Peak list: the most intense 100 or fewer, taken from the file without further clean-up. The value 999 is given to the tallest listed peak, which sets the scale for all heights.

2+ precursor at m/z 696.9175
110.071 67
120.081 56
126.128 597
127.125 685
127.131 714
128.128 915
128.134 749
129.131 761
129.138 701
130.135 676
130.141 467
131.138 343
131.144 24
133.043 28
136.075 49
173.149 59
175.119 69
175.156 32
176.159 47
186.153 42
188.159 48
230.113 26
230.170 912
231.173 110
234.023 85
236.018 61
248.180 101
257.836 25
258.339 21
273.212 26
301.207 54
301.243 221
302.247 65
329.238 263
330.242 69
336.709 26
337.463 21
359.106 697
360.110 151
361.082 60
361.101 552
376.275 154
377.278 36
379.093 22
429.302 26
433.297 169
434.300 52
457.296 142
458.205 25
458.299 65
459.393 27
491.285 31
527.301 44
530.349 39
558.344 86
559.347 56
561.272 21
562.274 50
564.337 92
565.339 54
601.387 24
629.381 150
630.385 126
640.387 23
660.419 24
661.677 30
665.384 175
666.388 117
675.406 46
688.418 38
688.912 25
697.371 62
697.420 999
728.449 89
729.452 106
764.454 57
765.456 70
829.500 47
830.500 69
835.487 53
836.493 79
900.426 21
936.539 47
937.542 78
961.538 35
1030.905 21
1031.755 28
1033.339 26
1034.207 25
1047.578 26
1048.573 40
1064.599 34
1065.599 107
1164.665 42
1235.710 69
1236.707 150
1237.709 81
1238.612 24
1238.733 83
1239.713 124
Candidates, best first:
1. [TMT6plex]-VQTAVTMGK[TMT6plex], firm
Modified residues: a TMT 6/10/11-plex tag on the N-terminus and a TMT 6/10/11-plex tag on K9
Calculated monoisotopic mass: 1391.8212 Da
Precursor error: -0.6 ppm
Explained intensity: 66%
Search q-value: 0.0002
What each peak is:
376.28: y1
433.30: y2
564.34: y3
665.38: y4
764.45: y5
835.49: y6
936.54: y7
1064.60: y8
329.24: b1
457.30: b2
558.34: b3
629.38: b4
728.45: b5
829.50: b6
1047.58: y8-NH3
301.24: a1
429.30: a2
530.35: a3
601.39: a4
230.17: whole tag
126.13: reporter
127.13: reporter
127.13: reporter
128.13: reporter
128.13: reporter
129.13: reporter
129.14: reporter
130.14: reporter
130.14: reporter
131.14: reporter
131.14: reporter
231.17: whole tag isotope
302.25: a1 isotope
330.24: b1 isotope
377.28: y1 isotope
434.30: y2 isotope
458.30: b2 isotope
559.35: b3 isotope
565.34: y3 isotope
630.39: b4 isotope
666.39: y4 isotope

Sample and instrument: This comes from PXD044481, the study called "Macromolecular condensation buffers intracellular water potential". The sample material stems from Mus musculus. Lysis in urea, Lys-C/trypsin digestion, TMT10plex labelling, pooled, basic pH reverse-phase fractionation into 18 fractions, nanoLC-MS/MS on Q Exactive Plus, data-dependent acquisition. Sample details: material: primary lung fibroblasts; tmt channels: control, hypoosmotic, hyperosmotic, low temperature, high temperature (duplicates) mixed in one run. enzyme=trypsin. Acquired with HCD fragmentation.